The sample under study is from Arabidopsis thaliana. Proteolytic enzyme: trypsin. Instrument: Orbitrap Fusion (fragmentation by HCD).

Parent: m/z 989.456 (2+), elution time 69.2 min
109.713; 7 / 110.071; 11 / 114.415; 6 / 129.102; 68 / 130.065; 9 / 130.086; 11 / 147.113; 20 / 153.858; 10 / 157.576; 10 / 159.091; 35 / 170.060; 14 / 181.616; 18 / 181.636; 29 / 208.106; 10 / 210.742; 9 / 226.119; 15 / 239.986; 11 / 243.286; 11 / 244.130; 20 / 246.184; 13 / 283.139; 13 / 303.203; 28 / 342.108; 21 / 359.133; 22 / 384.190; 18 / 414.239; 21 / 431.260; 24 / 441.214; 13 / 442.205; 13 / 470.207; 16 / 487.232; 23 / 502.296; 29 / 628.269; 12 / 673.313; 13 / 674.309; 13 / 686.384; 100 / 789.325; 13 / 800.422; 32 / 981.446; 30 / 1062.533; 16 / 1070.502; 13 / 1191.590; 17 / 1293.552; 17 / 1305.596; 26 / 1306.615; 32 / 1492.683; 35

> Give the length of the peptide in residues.
It has 17 residues.

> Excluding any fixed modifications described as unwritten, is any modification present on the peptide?
No, there is none to report.

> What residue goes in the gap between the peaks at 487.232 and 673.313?
The residue matching the gap of 186.081 is tryptophan (W), residue mass 186.079.

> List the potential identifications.
- WGDKWDENFNPSAQGVK	near certain, 99%

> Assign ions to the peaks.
[(129.102, "y1-H2O"), (130.086, "y1-NH3"), (147.113, "y1"), (159.091, "imm. W"), (244.130, "int DK"), (246.184, "y2"), (303.203, "y3"), (359.133, "b3"), (384.190, "int PSAQ"), (414.239, "y4-NH3"), (431.260, "y4"), (470.207, "b4-NH3"), (487.232, "b4"), (502.296, "y5"), (673.313, "b5"), (686.384, "y7"), (800.422, "y8"), (1305.596, "y12")]

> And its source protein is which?
Protein LIKE EARLY STARVATION, chloroplastic (LESV, Q5EAH9), residues 484 to 500; number of other genes with the same peptide: 3.

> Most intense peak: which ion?
At m/z 686.384 the ion is y7, which denotes the last 7 residues (PSAQGVK), charge 1+.

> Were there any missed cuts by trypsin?
Uncut after K4; total 1.